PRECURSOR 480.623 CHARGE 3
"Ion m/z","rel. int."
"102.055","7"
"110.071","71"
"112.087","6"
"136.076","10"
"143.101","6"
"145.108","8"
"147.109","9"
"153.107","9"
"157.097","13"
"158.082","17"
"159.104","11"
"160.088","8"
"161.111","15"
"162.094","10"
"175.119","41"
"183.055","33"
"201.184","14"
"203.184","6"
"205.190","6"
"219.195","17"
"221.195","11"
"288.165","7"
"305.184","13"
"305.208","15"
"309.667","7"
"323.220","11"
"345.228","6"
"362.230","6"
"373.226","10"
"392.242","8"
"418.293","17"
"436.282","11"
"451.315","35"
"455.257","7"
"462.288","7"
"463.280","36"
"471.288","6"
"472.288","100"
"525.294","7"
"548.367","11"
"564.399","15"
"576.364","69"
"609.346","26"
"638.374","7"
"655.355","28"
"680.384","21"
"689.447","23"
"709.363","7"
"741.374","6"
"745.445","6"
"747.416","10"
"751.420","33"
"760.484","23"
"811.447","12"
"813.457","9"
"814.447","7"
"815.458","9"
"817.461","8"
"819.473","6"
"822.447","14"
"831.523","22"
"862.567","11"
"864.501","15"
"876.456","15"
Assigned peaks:
ion	m/z
y(1) +R	175.119
y(4) +PSL	472.288
y(5) +H	609.346
y(6) +A	680.384
y(7) +A	751.420
y(8) +L	864.501
b(1) +[iTRAQ8plex]-S	392.242
b(2) +A	463.280
b(3) +L	576.364
b(4) +L	689.447
b(5) +A	760.484
b(6) +A	831.523
y(4)-NH3	455.257
a(3)	548.367
immonium H	110.071
immonium R-NH3	112.087
Assignment: [iTRAQ8plex]-SALLAAHPSLR
Probability: 99%
Calculated mass: 1438.8563 Da; Share of listed intensity explained: 49%; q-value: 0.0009; Source protein: BSD domain-containing protein (PHATR_43960, B5Y4W9); Position in protein: 139-149; Organism: Phaeodactylum tricornutum

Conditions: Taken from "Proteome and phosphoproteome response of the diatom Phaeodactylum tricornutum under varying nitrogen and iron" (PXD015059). Source species: Phaeodactylum tricornutum. The sample: material: cells. Protease for the digest: trypsin. Acquisition was done on LTQ Orbitrap Velos.